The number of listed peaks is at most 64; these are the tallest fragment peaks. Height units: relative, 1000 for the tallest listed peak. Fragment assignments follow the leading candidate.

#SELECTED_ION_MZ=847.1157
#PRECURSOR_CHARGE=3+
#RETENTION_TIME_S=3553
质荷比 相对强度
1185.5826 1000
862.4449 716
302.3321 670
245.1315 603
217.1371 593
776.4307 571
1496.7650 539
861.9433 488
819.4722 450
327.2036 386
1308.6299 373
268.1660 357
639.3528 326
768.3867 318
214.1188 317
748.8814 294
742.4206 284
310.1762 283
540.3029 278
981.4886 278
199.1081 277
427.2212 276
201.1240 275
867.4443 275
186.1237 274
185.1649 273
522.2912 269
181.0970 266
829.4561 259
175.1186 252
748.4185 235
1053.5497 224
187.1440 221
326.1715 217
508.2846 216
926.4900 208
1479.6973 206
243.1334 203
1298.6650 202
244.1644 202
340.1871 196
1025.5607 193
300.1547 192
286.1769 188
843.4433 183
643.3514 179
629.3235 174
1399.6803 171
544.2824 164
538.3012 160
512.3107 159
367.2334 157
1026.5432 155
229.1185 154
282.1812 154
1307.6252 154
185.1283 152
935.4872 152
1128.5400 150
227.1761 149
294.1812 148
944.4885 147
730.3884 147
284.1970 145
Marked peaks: y2 = 310.18; y6 = 768.39; y7 = 867.44; y8 = 981.49; y9 = 1128.54; y10 = 1185.58; y11 = 1298.67; y13 = 1496.77; y13²⁺ = 748.88; b2 = 245.13; b5 = 544.28; b6 = 643.35; b7 = 742.42; b9-H2O = 926.49; b10-H2O = 1025.56; a2 = 217.14; internal-LGE = 300.15
Top hit: LMLGEVVTTVPTIGFNVETVEYK [99%]
Modified residues: none | Order not shown by the fragments: L1-M2, L3-E5, T8-V10, P11-T12, E18-E21, Y22-K23

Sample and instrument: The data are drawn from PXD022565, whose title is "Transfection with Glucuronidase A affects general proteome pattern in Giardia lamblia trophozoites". Derived from Giardia duodenalis assemblage B. Conditions of this sample: strain: WBC6; material: trophozoites; genotype: wild type (untransfected); medium: modified TYI-S-33. For digestion, trypsin was used. Mass spectrometer: Q Exactive HF. Fragmentation method: HCD.